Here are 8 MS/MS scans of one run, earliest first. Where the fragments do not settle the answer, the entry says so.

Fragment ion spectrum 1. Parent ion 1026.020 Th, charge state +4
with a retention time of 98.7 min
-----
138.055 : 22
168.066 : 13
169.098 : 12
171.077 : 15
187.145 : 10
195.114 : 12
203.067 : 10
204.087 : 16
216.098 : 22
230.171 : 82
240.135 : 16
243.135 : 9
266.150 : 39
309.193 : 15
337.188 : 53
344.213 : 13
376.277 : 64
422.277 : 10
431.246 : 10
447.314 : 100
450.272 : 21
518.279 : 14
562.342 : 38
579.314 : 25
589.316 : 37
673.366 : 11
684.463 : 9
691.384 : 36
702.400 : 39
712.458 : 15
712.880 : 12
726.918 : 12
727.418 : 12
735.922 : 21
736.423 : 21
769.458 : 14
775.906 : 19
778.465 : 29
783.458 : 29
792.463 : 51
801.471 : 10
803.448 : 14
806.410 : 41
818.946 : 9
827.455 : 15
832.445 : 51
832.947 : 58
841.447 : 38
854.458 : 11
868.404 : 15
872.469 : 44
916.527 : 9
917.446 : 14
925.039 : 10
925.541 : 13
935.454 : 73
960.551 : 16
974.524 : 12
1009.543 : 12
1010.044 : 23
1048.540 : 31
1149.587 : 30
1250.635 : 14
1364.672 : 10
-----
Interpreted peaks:
- 376.277: y1+
- 447.314: y2+
- 562.342: y3+
- 691.384: y4+
- 806.410: y5+
- 935.454: y6+
- 1048.540: y7+
- 1149.587: y8+
- 1250.635: y9+
- 1364.672: y10+
- 344.213: b1+
- 431.246: b2+
- 518.279: b3+
- 589.316: b4+
- 702.400: b5+
- 803.448: b6+
- 712.880: b9++
- 841.447: b12++
- 1009.543: b16++
- 337.188: y4-H2O++
- 917.446: y6-H2O+
- 872.469: b7-H3PO4+
- 735.922: b11-H3PO4++
- 775.906: b11-H2O++
- 792.463: b12-H3PO4++
- 832.445: b12-H2O++
- 925.039: b15-H3PO4++
- 960.551: b16-H3PO4++
- 169.098: internal PA
- 195.114: internal PP
- 203.067: internal SD
- 216.098: internal TN
- 240.135: internal PAA
- 243.135: internal LE
- 266.150: internal PPA
- 450.272: internal PPAAL
- 579.314: internal PPAALE
- 712.458: internal PK(tmt)GSL
- 230.171: tag ion
- 736.423: b11-H3PO4++ isotope
- 832.947: b12-H2O++ isotope
- 925.541: b15-H3PO4++ isotope
- 1010.044: b16++ isotope
Likeliest peptide: (tmt)-NSSAITS(ph)PK(tmt)GSLPPAALESSDSTNTTIEDEDAK(tmt)
Confidence: fairly confident, 95%
Modifications: a TMT 6/10/11-plex tag on the N-terminus, phosphorylation on S7, a TMT 6/10/11-plex tag on K9 and a TMT 6/10/11-plex tag on K33; Theoretical neutral mass: 4100.0295 Da; Bonds covered: 19 of 32; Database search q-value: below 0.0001; Species: Mus musculus; Neutral mass: 4100.051 Da

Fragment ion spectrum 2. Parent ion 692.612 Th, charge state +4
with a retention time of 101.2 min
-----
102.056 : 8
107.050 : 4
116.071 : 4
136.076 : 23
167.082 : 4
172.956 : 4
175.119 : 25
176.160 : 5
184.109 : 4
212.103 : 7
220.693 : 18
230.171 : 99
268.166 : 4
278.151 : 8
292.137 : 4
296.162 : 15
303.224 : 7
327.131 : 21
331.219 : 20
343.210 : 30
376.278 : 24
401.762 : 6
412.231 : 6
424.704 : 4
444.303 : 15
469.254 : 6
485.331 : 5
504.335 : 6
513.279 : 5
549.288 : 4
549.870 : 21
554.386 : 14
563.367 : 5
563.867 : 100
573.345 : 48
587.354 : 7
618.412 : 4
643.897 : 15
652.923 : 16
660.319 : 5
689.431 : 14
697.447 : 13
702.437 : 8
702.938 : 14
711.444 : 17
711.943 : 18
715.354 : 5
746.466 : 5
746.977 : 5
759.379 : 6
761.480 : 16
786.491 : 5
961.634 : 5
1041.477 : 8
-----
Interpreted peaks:
- 175.119: y1+
- 343.210: y3+
- 331.219: b1+
- 444.303: b2+
- 573.345: b3+
- 563.867: b6++
- 711.444: b9++
- 412.231: y4-H3PO4+
- 513.279: y5-H3PO4+
- 660.319: y6-H3PO4+
- 702.437: b9-H2O++
- 303.224: a1+
- 184.109: internal PN-CO
- 212.103: internal PN
- 278.151: internal PPT-H2O
- 296.162: internal PPT
- 327.131: internal PND
- 554.386: internal PVK(tmt)
- 102.056: imm(E)
- 136.076: imm(Y)
- 230.171: tag ion
- 711.943: b9++ isotope
Likeliest peptide: (tmt)-TLEPVK(tmt)PPTVPNDYM(ox)TS(ph)PAR
Confidence: fairly confident, 95%
Modifications: a TMT 6/10/11-plex tag on the N-terminus, a TMT 6/10/11-plex tag on K6, oxidation on M15 and phosphorylation on S17; Theoretical neutral mass: 2766.4069 Da; Bonds covered: 7 of 19; Neutral mass: 2766.419 Da

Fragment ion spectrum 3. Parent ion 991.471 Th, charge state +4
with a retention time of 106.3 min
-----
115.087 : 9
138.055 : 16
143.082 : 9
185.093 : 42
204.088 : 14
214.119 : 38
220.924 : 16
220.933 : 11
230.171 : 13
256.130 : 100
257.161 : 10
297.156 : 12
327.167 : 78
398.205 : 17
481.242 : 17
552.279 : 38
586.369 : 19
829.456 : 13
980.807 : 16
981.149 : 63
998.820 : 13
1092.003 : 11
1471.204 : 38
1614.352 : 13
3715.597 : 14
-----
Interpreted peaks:
- 586.369: y5+
- 829.456: y7+
- 185.093: b2+
- 256.130: b3+
- 327.167: b4+
- 398.205: b5+
- 1471.204: y26-NH3++
- 481.242: b6-H3PO4+
- 552.279: b7-H3PO4+
- 115.087: internal AA-CO
- 143.082: internal AA
- 214.119: internal AAA
- 230.171: tag ion
Likeliest peptide: (ac)-AAAAAT(ph)AAAAAAPSGGGGGGEEERLEEK(tmt)SEDQDLQGLR
Confidence: doubtful, 35%
Alternatives: (ac)-AAAAATAAAAAAPSGGGGGGEEERLEEK(tmt)S(ph)EDQDLQGLR [doubtful, 15%]; (ac)-AAAAATAAAAAAPS(ph)GGGGGGEEERLEEK(tmt)SEDQDLQGLR [doubtful, 10%]; something unlisted [tentative, 40%]
Neutral mass: 3961.855 Da

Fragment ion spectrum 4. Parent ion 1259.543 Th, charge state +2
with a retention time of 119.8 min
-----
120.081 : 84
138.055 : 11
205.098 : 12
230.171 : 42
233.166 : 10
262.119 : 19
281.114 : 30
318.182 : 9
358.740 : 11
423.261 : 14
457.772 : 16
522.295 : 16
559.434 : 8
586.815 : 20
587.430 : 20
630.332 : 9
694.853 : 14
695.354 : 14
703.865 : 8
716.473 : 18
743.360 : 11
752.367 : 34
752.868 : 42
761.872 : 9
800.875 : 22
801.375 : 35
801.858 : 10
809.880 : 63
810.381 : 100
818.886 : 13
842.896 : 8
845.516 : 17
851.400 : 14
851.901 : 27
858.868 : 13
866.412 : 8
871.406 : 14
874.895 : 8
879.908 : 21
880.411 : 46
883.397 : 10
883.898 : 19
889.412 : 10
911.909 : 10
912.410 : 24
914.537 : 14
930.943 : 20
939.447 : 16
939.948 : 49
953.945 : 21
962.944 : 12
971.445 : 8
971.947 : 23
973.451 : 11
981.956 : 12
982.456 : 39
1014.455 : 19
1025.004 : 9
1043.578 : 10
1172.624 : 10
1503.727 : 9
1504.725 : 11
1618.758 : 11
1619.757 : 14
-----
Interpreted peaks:
- 281.114: y2+
- 587.430: b1+
- 716.473: b2+
- 845.516: b3+
- 858.868: b10++
- 914.537: b4-H3PO4+
- 1043.578: b5-H3PO4+
- 1172.624: b6-H3PO4+
- 694.853: b8-H3PO4++
- 1503.727: b9-H3PO4+
- 752.367: b9-H3PO4++
- 1618.758: b10-H3PO4+
- 809.880: b10-H3PO4++
- 883.397: b11-H3PO4++
- 911.909: b12-H3PO4++
- 559.434: a1+
- 262.119: internal GFG
- 318.182: internal FGL
- 120.081: imm(F)
- 230.171: tag ion
- 695.354: b8-H3PO4++ isotope
- 752.868: b9-H3PO4++ isotope
- 810.381: b10-H3PO4++ isotope
- 883.898: b11-H3PO4++ isotope
- 1504.725: b9-H3PO4+ isotope
- 1619.757: b10-H3PO4+ isotope
Likeliest peptide: (tmt)-K(tmt)EES(ph)EESEDDM(ox)GFGLFD
Confidence: confident, 99%
Modifications: a TMT 6/10/11-plex tag on the N-terminus, a TMT 6/10/11-plex tag on K1, phosphorylation on S4 and oxidation on M11; Theoretical neutral mass: 2517.0548 Da; Bonds covered: 5 of 16; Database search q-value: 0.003; Species: Mus musculus; Neutral mass: 2517.071 Da

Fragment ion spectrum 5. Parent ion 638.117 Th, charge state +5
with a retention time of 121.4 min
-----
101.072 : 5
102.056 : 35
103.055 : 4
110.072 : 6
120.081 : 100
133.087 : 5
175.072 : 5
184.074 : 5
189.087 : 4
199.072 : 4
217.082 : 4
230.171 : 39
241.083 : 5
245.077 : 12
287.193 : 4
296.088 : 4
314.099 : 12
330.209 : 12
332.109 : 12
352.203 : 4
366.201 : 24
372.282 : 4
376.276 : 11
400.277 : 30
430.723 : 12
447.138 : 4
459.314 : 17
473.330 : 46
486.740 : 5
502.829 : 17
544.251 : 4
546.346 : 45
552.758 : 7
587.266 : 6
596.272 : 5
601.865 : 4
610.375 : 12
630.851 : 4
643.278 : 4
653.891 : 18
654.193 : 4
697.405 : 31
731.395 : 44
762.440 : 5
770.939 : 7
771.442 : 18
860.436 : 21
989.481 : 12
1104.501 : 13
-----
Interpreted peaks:
- 376.276: y1+
- 473.330: y2+
- 459.314: y4++
- 502.829: y5++
- 546.346: y6++
- 610.375: y7++
- 653.891: y8++
- 697.405: y9++
- 770.939: y10++
- 287.193: b1+
- 400.277: b2+
- 601.865: y7-NH3++
- 731.395: b5-H3PO4+
- 860.436: b6-H3PO4+
- 989.481: b7-H3PO4+
- 1104.501: b8-H3PO4+
- 372.282: a2+
- 175.072: internal SS
- 189.087: internal SE-CO
- 199.072: internal SE-H2O
- 217.082: internal SE
- 245.077: internal DE
- 314.099: internal EDS-H2O
- 332.109: internal EDS
- 447.138: internal DSED
- 101.072: imm(Q)
- 102.056: imm(E)
- 120.081: imm(F)
- 230.171: tag ion
Likeliest peptide: (tmt)-GLFS(ph)DEEDSEDLFSSQSSSK(tmt)PK(tmt)
Confidence: confident, 99%
Modifications: a TMT 6/10/11-plex tag on the N-terminus, phosphorylation on S4, a TMT 6/10/11-plex tag on K20 and a TMT 6/10/11-plex tag on K22; Theoretical neutral mass: 3185.5262 Da; Bonds covered: 11 of 21; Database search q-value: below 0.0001; Species: Mus musculus; Neutral mass: 3185.549 Da

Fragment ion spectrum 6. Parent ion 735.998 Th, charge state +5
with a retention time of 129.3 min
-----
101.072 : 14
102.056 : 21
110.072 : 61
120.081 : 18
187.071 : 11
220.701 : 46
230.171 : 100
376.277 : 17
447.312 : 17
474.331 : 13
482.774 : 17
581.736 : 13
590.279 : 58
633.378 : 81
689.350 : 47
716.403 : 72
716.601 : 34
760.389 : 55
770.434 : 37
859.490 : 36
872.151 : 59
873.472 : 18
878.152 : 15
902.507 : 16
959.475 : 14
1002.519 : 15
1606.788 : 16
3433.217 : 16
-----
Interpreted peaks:
- 376.277: y1+
- 447.312: y2+
- 633.378: y4+
- 770.434: y5+
- 482.774: y7++
- 590.279: b3+
- 689.350: b4+
- 760.389: b5+
- 873.472: b6+
- 1002.519: b7+
- 716.403: parent-H3PO4^5
- 187.071: internal GE
- 101.072: imm(Q)
- 102.056: imm(E)
- 110.072: imm(H)
- 230.171: tag ion
- 716.601: parent-H3PO4^5 isotope
Likeliest peptide: (tmt)-AC(cam)EVALEEIK(tmt)VETEK(tmt)QS(ph)PPHGEAK(tmt)
Confidence: leaning, 75%
Alternatives: (tmt)-AC(cam)EVALEEIK(tmt)VET(ph)EK(tmt)QSPPHGEAK(tmt) [doubtful, 15%]
Species: Mus musculus; Neutral mass: 3674.954 Da

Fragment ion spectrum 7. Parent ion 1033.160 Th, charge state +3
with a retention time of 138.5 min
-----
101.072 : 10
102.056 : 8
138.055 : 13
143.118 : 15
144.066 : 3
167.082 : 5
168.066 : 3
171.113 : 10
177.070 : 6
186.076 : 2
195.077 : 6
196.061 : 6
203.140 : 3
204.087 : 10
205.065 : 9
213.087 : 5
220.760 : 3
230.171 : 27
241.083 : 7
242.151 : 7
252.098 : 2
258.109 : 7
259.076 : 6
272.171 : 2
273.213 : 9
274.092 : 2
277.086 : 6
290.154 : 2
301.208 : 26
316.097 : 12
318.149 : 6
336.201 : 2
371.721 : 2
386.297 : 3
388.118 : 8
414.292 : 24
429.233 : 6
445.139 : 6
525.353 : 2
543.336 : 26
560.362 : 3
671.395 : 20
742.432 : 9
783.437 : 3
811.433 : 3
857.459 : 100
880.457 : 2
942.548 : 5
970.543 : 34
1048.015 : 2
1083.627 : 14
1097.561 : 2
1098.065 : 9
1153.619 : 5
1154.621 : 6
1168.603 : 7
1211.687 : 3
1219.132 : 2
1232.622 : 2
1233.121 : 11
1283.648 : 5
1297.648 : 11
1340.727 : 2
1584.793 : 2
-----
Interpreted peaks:
- 203.140: y2+
- 301.208: b1+
- 414.292: b2+
- 543.336: b3+
- 671.395: b4+
- 742.432: b5+
- 857.459: b6+
- 970.543: b7+
- 1083.627: b8+
- 1211.687: b9+
- 1340.727: b10+
- 1584.793: b12+
- 242.151: y3-H2O+
- 1153.619: y11-CH4SO+
- 1232.622: b20-H3PO4++
- 273.213: a1+
- 386.297: a2+
- 942.548: a7+
- 143.118: internal GL-CO
- 171.113: internal GL
- 177.070: internal M(ox)G-CO
- 205.065: internal M(ox)G
- 258.109: internal EQ
- 259.076: internal EM(ox)-H2O
- 277.086: internal EM(ox)
- 318.149: internal M(ox)GL
- 429.233: internal SVLE
- 101.072: imm(Q)
- 102.056: imm(E)
- 230.171: tag ion
- 1154.621: y11-CH4SO+ isotope
Likeliest peptide: (tmt)-AIEQADLLQEEDES(ph)PRSVLEEM(ox)GLA
Confidence: leaning, 70%
Alternatives: (tmt)-AIEQADLLQEEDESPRS(ph)VLEEM(ox)GLA [doubtful, 25%]
Species: Mus musculus; Neutral mass: 3096.458 Da

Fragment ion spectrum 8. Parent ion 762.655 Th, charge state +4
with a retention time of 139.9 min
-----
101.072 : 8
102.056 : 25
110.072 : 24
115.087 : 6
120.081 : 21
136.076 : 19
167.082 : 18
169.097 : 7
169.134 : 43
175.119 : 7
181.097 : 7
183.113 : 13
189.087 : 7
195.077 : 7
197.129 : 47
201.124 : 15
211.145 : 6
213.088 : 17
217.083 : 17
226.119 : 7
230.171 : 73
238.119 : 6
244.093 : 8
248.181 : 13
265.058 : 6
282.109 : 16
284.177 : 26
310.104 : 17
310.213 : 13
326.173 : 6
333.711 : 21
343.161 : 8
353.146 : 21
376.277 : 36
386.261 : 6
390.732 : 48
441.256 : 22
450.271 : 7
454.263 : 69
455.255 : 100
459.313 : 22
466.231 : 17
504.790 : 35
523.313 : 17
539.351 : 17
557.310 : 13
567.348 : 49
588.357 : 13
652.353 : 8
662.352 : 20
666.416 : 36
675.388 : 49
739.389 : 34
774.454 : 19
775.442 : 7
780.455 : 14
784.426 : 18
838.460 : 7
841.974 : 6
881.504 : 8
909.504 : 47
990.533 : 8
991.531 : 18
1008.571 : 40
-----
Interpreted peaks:
- 376.277: y1+
- 523.313: y2+
- 652.353: y3+
- 739.389: y4+
- 838.460: y5+
- 454.263: b2+
- 567.348: b3+
- 284.177: b3++
- 666.416: b4+
- 333.711: b4++
- 780.455: b5+
- 390.732: b5++
- 909.504: b6+
- 455.255: b6++
- 1008.571: b7+
- 504.790: b7++
- 459.313: y2-CH4SO+
- 588.357: y3-CH4SO+
- 675.388: y4-CH4SO+
- 774.454: y5-CH4SO+
- 990.533: y7-CH4SO+
- 539.351: a3+
- 881.504: a6+
- 169.134: internal VP-CO
- 183.113: internal LS-H2O
- 189.087: internal SE-CO
- 197.129: internal VP
- 201.124: internal LS
- 213.088: internal PD
- 217.083: internal SE
- 244.093: internal NE
- 265.058: internal S(ph)P
- 310.213: internal PVL
- 326.173: internal EVP
- 343.161: internal VNE
- 102.056: imm(E)
- 110.072: imm(H)
- 230.171: tag ion
Likeliest peptide: (tmt)-SHLVNEVPVLAS(ph)PDLLSEVSEM(ox)K(tmt)
Confidence: leaning, 80%
Alternatives: (tmt)-SHLVNEVPVLASPDLLS(ph)EVSEM(ox)K(tmt) [doubtful, 20%]
Species: Mus musculus; Neutral mass: 3046.591 Da

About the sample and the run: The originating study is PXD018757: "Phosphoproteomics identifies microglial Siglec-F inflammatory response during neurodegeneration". The material is from Mus musculus. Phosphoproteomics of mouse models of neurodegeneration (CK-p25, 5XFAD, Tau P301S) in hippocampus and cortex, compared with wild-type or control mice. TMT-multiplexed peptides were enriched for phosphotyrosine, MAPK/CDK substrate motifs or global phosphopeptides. Sample conditions: method: TMT labelled, phosphopeptide enrichment, LC-MS/MS. The protease here was trypsin. The fragmentation method was HCD.